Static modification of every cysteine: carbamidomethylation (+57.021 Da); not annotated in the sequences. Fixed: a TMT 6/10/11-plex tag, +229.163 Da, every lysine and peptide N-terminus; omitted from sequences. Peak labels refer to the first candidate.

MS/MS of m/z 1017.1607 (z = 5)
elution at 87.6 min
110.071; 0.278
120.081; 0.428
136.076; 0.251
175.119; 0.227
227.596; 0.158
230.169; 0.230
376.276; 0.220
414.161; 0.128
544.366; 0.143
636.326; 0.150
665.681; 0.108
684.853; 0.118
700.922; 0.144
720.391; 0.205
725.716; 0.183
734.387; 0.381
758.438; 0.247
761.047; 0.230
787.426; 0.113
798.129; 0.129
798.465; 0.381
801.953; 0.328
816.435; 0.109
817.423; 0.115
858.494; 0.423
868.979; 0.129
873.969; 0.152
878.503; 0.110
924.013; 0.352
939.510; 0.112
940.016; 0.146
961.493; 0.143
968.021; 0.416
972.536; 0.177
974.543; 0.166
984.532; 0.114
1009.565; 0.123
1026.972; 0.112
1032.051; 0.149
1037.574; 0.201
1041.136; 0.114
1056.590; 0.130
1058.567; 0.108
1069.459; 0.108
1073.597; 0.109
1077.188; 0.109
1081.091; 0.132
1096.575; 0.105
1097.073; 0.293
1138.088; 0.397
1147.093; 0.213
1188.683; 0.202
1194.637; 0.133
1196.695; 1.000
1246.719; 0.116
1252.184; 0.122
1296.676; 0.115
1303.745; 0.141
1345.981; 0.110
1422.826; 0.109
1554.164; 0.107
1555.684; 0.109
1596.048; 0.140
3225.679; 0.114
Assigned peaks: 175.12 y1 +R; 1196.70 y19^2; 798.13 y19^3; 700.92 b8^2; 758.44 b9^2 +D; 801.95 b10^2 +S; 858.49 b11^2 +L; 924.01 b12^2 +M; 974.54 b13^2 +T; 1032.05 b14^2 +D; 1096.58 b15^2 +E; 1147.09 b16^2 +T; 1138.09 b16-H2O^2; 1194.64 b17-H2O^2; 230.17 cleaved tag
Interpretation: LLESKEELDSLMTDETIANVPILILGNKIDRPEAISEER
Estimated probability: 90%
PTMs: only the fixed ones | Elemental formula: C214[13C]12H381N52[15N]3O73S | Calculated mass: 5080.7826 Da | Precursor error: -3.0 ppm | Share of listed intensity explained: 34% | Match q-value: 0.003 | Protein: Small COPII coat GTPase SAR1B (Sar1b, Q9CQC9) | Protein positions: 108-146 | Taxon: Mus musculus | Precursor neutral mass: 5080.767 Da

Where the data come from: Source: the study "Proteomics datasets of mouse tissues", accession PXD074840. organism=Mus musculus. The digest was prepared with trypsin. The fragmentation method was HCD, and the measurements were made on Orbitrap Exploris 240.